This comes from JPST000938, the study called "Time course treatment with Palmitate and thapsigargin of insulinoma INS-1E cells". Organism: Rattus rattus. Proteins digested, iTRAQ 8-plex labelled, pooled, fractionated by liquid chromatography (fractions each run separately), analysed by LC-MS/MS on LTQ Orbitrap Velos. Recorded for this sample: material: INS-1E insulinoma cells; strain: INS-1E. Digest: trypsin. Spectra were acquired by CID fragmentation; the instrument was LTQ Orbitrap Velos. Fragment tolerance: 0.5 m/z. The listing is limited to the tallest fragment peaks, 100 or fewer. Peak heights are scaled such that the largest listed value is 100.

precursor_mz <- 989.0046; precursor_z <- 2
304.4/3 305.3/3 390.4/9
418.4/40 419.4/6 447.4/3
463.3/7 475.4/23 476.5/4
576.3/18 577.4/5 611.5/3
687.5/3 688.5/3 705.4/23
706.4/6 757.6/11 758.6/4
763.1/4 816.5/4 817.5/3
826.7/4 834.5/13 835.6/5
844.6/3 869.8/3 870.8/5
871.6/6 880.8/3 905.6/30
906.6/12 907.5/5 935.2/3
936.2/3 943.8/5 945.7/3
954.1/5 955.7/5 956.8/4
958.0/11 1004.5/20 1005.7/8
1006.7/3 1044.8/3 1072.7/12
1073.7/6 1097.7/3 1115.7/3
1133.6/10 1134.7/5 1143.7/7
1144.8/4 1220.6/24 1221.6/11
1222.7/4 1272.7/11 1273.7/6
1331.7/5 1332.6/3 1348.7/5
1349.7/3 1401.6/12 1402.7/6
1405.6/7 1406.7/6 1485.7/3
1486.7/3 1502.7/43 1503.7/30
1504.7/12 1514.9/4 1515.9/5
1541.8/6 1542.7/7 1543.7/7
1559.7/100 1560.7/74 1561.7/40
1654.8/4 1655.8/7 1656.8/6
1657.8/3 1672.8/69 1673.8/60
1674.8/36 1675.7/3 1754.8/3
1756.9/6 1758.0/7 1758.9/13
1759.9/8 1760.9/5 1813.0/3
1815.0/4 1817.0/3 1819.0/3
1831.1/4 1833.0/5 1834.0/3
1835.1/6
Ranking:
  (itraq8)-LGPGQSEVAEELC(cam)QR (near certain)
Molecular formula: C75[13C]7H137N24[15N]O29S
Theoretical neutral mass: 1975.9940 Da
Mass error: +0.3 ppm
Share of listed intensity explained: 61%
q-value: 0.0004
Neutral mass: 1975.995 Da
Peak identities:
  390.4 a1
  418.4 b1
  419.4 b1 iso1
  447.4 a2
  463.3 y3
  475.4 b2
  476.5 b2 iso1
  576.3 y4
  577.4 y4 iso1
  611.5 b4-H2O
  705.4 y5
  706.4 y5 iso1
  757.6 b5
  758.6 b5 iso1
  816.5 a6
  826.7 b6-H2O
  834.5 y6
  835.6 y6 iso1
  844.6 b6
  905.6 y7
  906.6 y7 iso1
  1004.5 y8
  1005.7 y8 iso1
  1072.7 b8
  1073.7 b8 iso1
  1133.6 y9
  1134.7 y9 iso1
  1143.7 b9
  1144.8 b9 iso1
  1220.6 y10
  1221.6 y10 iso1
  1272.7 b10
  1273.7 b10 iso1
  1331.7 y11-NH3
  1332.6 y11-NH3 iso1
  1348.7 y11
  1349.7 y11 iso1
  1405.6 y12
  1406.7 y12 iso1
  1485.7 y13-NH3
  1502.7 y13
  1503.7 y13 iso1
  1514.9 b12
  1515.9 b12 iso1
  1541.8 y14-H2O
  1542.7 y14-NH3
  1543.7 y14-NH3 iso1
  1559.7 y14
  1560.7 y14 iso1